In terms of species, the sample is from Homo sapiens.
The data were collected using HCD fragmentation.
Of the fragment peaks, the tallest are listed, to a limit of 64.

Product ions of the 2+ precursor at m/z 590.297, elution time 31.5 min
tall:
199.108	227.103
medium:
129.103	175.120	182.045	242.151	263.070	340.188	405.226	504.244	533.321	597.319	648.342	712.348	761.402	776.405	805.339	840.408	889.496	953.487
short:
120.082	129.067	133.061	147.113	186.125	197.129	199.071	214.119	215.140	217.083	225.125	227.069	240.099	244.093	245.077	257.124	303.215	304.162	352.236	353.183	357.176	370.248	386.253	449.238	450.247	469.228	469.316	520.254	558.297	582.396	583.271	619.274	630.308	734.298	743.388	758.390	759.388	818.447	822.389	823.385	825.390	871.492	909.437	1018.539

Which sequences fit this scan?
PEIQDFM(ox)RK
Chance of being right: 99%

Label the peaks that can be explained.
227.10 = b2 | 199.11 = a2 | 889.50 = y7-CH4SO | 776.41 = y6-CH4SO | 533.32 = y4-CH4SO | 340.19 = b3 | 712.35 = y5 | 597.32 = y4 | 129.10 = y1-H2O | 840.41 = y6 | 242.15 = internal IQ | 504.24 = internal IQDF | 953.49 = y7 | 1018.54 = y8-CH4SO | 583.27 = b5 | 558.30 = p-CH4SO++ | 303.22 = y2 | 386.25 = y3-CH4SO | 823.39 = y6-NH3 | 244.09 = internal QD | 120.08 = immonium F | 147.11 = y1 | 822.39 = y6-H2O | 450.25 = y3 | 357.18 = internal IQD

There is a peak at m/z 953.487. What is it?
m/z 953.487 corresponds to y7, i.e. the last 7 residues (IQDFMRK), charge 1+.

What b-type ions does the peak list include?
b2, b3 and b5.

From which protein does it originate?
Beta-hexosaminidase subunit alpha (HEXA, P06865), residues 333 to 341.